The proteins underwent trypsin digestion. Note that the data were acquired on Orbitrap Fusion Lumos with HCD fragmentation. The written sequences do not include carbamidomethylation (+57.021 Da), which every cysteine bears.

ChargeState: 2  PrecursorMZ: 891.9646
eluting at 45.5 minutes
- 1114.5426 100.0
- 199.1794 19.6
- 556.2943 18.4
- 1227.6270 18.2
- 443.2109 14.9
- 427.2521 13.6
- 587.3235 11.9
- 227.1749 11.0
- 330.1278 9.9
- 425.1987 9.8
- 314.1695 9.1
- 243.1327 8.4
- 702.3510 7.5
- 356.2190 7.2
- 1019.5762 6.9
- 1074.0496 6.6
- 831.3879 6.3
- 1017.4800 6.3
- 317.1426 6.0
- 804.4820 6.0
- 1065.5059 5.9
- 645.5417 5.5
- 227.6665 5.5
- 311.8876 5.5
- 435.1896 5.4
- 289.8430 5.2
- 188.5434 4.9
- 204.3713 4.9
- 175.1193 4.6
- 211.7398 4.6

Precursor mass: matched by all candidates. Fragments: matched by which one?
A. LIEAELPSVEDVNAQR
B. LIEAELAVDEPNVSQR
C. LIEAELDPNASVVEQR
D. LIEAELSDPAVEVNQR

A
Matched b and y ions: 11 for A, 7 for B, 7 for C and 7 for D.

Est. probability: 99%
Fragment matches:
1114.54  y10
199.18  a2
556.29  b5
1227.63  y11
443.21  int IEAE
427.25  b4
587.32  y5
227.17  b2
330.13  int EAE
314.17  int IEA
243.13  int IE
702.35  y6
356.22  b3
831.39  y7
1017.48  y9
175.12  y1